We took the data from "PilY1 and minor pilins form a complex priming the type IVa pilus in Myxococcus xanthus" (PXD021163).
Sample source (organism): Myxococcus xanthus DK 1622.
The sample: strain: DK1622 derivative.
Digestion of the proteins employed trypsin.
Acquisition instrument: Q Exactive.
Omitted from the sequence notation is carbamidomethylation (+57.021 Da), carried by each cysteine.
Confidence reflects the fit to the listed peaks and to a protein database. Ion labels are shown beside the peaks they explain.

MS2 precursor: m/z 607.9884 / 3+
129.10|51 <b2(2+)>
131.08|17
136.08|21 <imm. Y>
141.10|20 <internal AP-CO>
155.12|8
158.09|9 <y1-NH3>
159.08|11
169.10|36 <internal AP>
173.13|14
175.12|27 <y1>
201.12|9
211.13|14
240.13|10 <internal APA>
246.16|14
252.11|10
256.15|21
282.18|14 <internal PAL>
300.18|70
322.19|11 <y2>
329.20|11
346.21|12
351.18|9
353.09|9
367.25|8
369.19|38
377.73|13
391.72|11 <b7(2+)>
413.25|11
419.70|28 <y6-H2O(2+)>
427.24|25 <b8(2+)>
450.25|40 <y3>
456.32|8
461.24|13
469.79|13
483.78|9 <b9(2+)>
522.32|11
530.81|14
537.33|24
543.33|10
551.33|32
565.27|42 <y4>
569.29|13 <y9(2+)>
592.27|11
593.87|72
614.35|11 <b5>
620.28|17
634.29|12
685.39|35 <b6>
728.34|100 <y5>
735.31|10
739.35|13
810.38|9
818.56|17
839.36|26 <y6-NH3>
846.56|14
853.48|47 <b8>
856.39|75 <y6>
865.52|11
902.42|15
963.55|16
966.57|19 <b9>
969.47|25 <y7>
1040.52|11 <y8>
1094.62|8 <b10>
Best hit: KKEEVAPALQYDQFR
Probability correct: 0.99
Close rivals: none found
Monoisotopic mass: 1820.9421 Da; Error: +0.7 ppm; Bond coverage: 11 of 14; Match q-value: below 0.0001; Protein's organism: Myxococcus xanthus; Order not fixed by the main ion series: E3-V5